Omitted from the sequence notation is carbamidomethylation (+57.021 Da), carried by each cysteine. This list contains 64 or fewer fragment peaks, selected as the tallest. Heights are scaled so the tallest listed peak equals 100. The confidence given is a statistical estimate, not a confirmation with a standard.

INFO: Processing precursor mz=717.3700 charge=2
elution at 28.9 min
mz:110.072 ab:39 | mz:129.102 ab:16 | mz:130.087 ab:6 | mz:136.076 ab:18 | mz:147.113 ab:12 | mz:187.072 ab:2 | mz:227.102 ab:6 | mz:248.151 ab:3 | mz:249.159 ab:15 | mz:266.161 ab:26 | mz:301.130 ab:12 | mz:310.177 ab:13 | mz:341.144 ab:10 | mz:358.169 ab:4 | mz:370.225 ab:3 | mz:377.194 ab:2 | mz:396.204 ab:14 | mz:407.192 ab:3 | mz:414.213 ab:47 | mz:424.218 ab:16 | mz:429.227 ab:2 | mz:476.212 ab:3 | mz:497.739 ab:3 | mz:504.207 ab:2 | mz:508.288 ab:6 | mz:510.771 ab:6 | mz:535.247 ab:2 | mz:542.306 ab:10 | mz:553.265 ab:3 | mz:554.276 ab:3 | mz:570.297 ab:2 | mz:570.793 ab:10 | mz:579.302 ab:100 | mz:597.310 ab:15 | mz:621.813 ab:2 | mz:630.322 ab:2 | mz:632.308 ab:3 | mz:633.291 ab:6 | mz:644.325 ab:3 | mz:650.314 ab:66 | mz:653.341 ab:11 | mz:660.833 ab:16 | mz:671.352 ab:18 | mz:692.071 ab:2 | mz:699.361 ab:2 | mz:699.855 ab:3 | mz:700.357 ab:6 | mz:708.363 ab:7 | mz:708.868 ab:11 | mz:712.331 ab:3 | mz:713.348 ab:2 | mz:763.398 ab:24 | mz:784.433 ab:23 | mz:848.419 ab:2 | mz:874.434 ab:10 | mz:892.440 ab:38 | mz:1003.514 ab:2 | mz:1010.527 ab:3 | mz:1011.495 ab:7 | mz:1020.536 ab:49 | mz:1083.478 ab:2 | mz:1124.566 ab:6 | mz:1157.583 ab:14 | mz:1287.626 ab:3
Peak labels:
| m/z | ion |
|---|---|
| 147.11 | y1 +K |
| 310.18 | y2 +Y |
| 424.22 | y3 +N |
| 553.27 | y4 +E |
| 650.31 | y5 +P |
| 763.40 | y6 +L |
| 892.44 | y7 +E |
| 1020.54 | y8 +K |
| 510.77 | y8²⁺ |
| 1157.58 | y9 +H |
| 579.30 | y9²⁺ |
| 660.83 | y10²⁺ +Y |
| 414.21 | b3 +LYH |
| 542.31 | b4 +K |
| 671.35 | b5 +E |
| 784.43 | b6 +L |
| 1010.53 | b8 +PE |
| 1124.57 | b9 +N |
| 1287.63 | b10 +Y |
| 644.33 | b10²⁺ |
| 129.10 | y1-H2O |
| 130.09 | y1-NH3 |
| 407.19 | y3-NH3 |
| 535.25 | y4-H2O |
| 632.31 | y5-H2O |
| 633.29 | y5-NH3 |
| 874.43 | y7-H2O |
| 1003.51 | y8-NH3 |
| 570.30 | y9-H2O²⁺ |
| 570.79 | y9-NH3²⁺ |
| 396.20 | b3-H2O |
| 653.34 | b5-H2O |
| 554.28 | b9-NH3²⁺ |
| 249.16 | a2 |
| 708.36 | precursor-H2O²⁺ |
| 708.87 | precursor-NH3²⁺ |
| 227.10 | internal PE |
| 266.16 | internal HK |
| 301.13 | internal YH |
| 341.14 | internal PEN |
| 429.23 | internal YHK |
| 504.21 | internal PENY |
| 508.29 | internal HKEL |
| 110.07 | imm H |
| 136.08 | imm Y |
Top hit: LYHKELPENYK (0.90)
Mods: none | Theoretical neutral mass: 1432.7351 Da | Bonds covered: 10 of 10 | Protein match: Nucleoside diphosphate-linked moiety X motif 6 (NUDT6, P53370) | Residues: 300-310 | Taxon: Homo sapiens

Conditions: Taxonomy: Homo sapiens. The protease here was trypsin. Fragmentation mode: HCD.